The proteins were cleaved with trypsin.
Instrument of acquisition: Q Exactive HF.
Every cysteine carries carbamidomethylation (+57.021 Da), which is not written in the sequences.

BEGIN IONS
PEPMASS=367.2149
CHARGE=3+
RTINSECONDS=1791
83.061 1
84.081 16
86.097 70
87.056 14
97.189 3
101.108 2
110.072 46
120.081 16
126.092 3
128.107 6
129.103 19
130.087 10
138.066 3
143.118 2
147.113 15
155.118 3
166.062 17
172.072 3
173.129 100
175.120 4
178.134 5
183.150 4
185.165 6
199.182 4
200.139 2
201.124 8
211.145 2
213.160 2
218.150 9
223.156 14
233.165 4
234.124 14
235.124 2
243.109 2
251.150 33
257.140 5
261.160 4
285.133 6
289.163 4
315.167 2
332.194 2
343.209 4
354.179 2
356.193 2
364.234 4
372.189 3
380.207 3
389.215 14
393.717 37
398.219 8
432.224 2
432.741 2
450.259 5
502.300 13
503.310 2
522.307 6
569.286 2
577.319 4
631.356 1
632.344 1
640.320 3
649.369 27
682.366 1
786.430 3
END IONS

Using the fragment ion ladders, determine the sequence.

Taking the precursor at m/z 367.2149 with its charge of 3+, we get a neutral mass of 1098.623 Da.

y ladder as read from the C-terminus, with water plus a proton (19.018) as the base:
y1 147.113: +128.095 = K
y2 218.150: +71.037 = A
y3 332.194: +114.044 = N
y4 389.215: +57.021 = G
y5 502.300: +113.085 = L/I
y6 649.369: +147.069 = F
y7 786.430: +137.061 = H
MH+ - last y ion: 313.20 = a gap that this step does not resolve

The steps fix <gap 313.20>HFLGNAK, where a mass stands for residues that they leave open. Each L may be isoleucine.

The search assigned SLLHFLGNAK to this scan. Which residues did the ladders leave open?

SLL accounts for the 313.20 gap (calc. 313.200).
Peptide mass: 1098.619 Da (calculated).

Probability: 0.99
Annotated peaks: 84.081 is immonium K-NH3 | 86.097 is immonium L/I | 87.056 is immonium N | 101.108 is immonium K | 110.072 is immonium H | 120.081 is immonium F | 129.103 is y_1-H2O | 130.087 is y_1-NH3 | 147.113 is y_1 | 172.072 is int(GN) | 173.129 is a_2 | 200.139 is y_2-H2O | 201.124 is b_2 | 218.150 is y_2 | 223.156 is int(LH-CO) | 233.165 is int(FL-CO) | 243.109 is int(GNA) | 251.150 is int(LH) | 257.140 is int(HF-CO) | 261.160 is int(FL) | 285.133 is int(HF) | 315.167 is y_3-NH3 | 332.194 is y_3 | 356.193 is int(LGNA) | 364.234 is int(LLH) | 372.189 is y_4-NH3 | 389.215 is y_4 | 393.717 is y_7 2+ | 398.219 is int(LHF) | 432.224 is int(FLGN) | 432.741 is b_8-H2O 2+ | 450.259 is y_8 2+ | 502.300 is y_5 | 632.344 is y_6-NH3 | 649.369 is y_6 | 786.430 is y_7